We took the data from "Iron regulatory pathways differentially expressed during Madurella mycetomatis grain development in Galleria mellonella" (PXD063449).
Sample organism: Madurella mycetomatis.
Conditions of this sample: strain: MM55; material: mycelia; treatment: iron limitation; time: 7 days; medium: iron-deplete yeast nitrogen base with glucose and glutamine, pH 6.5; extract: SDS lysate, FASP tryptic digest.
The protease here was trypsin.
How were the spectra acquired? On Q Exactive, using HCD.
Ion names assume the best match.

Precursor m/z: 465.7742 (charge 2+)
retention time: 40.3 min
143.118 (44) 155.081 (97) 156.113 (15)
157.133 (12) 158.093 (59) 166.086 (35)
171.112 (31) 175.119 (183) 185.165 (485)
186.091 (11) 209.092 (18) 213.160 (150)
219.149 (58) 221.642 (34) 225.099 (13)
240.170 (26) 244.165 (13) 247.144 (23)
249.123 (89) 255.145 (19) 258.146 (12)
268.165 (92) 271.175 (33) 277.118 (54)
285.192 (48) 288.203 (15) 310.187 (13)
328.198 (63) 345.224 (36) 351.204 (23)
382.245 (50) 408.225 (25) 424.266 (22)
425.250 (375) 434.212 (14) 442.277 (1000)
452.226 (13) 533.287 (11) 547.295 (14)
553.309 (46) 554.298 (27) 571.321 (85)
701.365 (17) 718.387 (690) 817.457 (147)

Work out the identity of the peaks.
internal GL-CO (143.118) | internal PG (155.081) | y(1)-NH3+ (158.093) | internal GL (171.112) | y(1)+ (175.119) | a(2)+ (185.165) | b(2)+ (213.160) | internal VF-CO (219.149) | y(4)++ (221.642) | internal VF (247.144) | internal FE-CO (249.123) | internal PGL (268.165) | y(2)-NH3+ (271.175) | internal FE (277.118) | y(2)+ (288.203) | y(3)-NH3+ (328.198) | y(3)+ (345.224) | y(4)-H2O+ (424.266) | y(4)-NH3+ (425.250) | y(4)+ (442.277) | y(5)-H2O+ (553.309) | y(5)-NH3+ (554.298) | y(5)+ (571.321) | y(6)-NH3+ (701.365) | y(6)+ (718.387) | y(7)+ (817.457)

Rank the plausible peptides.
IVFEPGLR
P(correct): 99%
Lower-ranked matches: none

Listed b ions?
b2.

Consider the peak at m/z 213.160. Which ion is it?
Ion b(2)+ is the peak at m/z 213.160: the first 2 residues (IV), charge 1+.

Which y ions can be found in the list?
y1, y2, y3, y4, y5, y6 and y7.